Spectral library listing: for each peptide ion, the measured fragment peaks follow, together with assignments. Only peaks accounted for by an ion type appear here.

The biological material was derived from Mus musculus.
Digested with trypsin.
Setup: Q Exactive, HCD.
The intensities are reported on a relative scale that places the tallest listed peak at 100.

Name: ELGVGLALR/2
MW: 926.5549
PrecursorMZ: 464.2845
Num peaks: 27
72.081 70 Imm-V
84.045 14 Imm-E-H2O
86.097 97 Imm-L/I
102.055 10 a1+
112.087 4 Imm-R-NH3
129.102 76 internal GV-CO
143.117 6 internal LG-CO
157.096 6 internal GV
158.092 5 y1-NH3+
171.113 3 internal LG
175.118 33 y1+
215.138 70 a2+
225.122 26 b2-H2O+
242.150 7 internal GLA
243.134 8 b2+
271.176 8 y2-NH3+
288.202 7 y2+
300.154 5 b3+
342.212 5 y3-NH3+
355.233 5 internal GLAL
359.239 24 y3+
381.212 4 b4-H2O+
438.233 6 b5-H2O+
472.324 9 y4+
529.344 100 y5+
628.413 8 y6+
685.434 56 y7+
Probability correct: 0.99

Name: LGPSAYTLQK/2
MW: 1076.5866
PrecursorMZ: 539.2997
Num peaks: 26
84.045 13 Imm-Q-NH3
84.081 28 Imm-K-NH3
86.097 100 Imm-L/I
101.071 6 Imm-Q
127.087 12 internal GP-CO
129.102 23 y1-H2O+
130.086 14 y1-NH3+
136.075 14 Imm-Y
143.118 10 a2+
147.112 22 y1+
155.081 10 internal GP
157.097 14 internal PS-CO
171.113 8 b2+
185.092 12 internal PS
215.138 4 internal TL
256.128 8 internal PSA
258.144 12 y2-NH3+
275.171 12 y2+
388.253 8 y3+
454.247 11 y8++
489.303 15 y4+
652.366 13 y5+
723.401 18 y6+
810.436 30 y7+
907.490 7 y8+
964.508 10 y9+
Probability correct: 0.99

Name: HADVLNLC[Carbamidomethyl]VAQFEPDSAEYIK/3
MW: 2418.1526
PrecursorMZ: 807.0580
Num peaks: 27
200.102 21 internal AQ
209.103 17 b2+
300.119 12 internal PDS
324.129 12 b3+
382.208 20 b7++
423.199 38 b4+
423.260 20 y3+
461.728 11 y8++
462.225 14 b8++
500.198 23 internal PDSAE
536.282 40 b5+
552.301 14 y4+
650.324 77 b6+
663.260 31 internal PDSAEY
710.370 25 y6+
763.409 56 b7+
825.395 10 y7+
906.411 10 b8-NH3+
922.451 100 y8+
1022.508 22 b9+
1051.490 31 y9+
1093.547 23 b10+
1198.562 29 y10+
1221.602 13 b11+
1222.613 16 b11+ isotope
1309.596 13 y11-NH3+
1397.658 15 y12+
Probability correct: 0.99